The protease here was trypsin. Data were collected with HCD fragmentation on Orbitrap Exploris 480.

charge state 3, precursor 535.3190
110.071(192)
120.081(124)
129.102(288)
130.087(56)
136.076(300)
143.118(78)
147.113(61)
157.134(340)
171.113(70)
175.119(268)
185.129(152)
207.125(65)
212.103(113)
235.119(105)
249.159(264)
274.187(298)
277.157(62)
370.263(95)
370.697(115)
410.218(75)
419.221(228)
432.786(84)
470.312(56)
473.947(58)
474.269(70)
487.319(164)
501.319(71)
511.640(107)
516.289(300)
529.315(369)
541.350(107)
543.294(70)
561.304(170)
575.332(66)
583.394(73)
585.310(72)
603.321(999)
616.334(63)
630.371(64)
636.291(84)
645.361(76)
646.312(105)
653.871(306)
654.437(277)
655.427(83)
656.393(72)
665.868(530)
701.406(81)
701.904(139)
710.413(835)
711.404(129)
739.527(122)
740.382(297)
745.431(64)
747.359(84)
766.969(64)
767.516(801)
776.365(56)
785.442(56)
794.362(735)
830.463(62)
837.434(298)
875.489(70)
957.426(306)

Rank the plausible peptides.
ALISRLLPHSGNAVR - very strong, 99%

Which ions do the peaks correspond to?
603.32 (y6) | 710.41 (y13^2+) | 767.52 (b7) | 529.32 (precursor-H2O^3+) | 157.13 (a2) | 653.87 (y12^2+) | 516.29 (y5) | 837.43 (y8) | 274.19 (y2) | 740.38 (y7) | 654.44 (b6) | 175.12 (y1) | 419.22 (y8^2+) | 110.07 (immonium H) | 185.13 (b2) | 701.90 (y13-NH3^2+) | 370.70 (y7^2+) | 511.64 (y14^3+) | 541.35 (b5) | 235.12 (internal PH) | 432.79 (b8^2+) | 701.41 (y13-H2O^2+) | 143.12 (internal AV-CO) | 645.36 (y12-NH3^2+) | 410.22 (y8-H2O^2+) | 585.31 (y6-H2O) | 501.32 (b9^2+) | 171.11 (internal AV) | 207.13 (internal PH-CO) | 630.37 (b12^2+) | 473.95 (y13^3+) | 470.31 (internal LISR)